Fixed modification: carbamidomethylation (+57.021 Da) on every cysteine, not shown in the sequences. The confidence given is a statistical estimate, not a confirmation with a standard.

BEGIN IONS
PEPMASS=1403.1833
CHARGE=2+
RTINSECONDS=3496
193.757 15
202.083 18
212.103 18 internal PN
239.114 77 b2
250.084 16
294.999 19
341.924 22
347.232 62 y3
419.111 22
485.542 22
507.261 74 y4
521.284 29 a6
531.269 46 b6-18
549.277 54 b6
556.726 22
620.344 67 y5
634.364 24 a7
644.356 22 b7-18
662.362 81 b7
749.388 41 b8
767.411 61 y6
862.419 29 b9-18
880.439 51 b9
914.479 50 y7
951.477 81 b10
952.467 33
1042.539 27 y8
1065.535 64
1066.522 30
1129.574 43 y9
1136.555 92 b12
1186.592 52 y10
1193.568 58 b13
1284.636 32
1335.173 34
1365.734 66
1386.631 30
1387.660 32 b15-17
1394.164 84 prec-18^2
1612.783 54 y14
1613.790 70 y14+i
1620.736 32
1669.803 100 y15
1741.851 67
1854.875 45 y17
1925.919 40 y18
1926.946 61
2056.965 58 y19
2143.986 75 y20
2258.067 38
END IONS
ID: HTGPGVLSMANAGPNTNGSQFFLCTVK
Posterior probability: 0.99
Mods: only the fixed ones; Calculated mass: 2804.3374 Da; Mass error: +5.2 ppm; Intensity explained: 73%; Bond coverage: 16 of 26

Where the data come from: Apparently 1 µg total protein injected on a Q Exactive with a 12 cm column at room temperature; acetic acid may have been used in extraction. Protease for the digest: trypsin. Spectra were acquired by HCD fragmentation.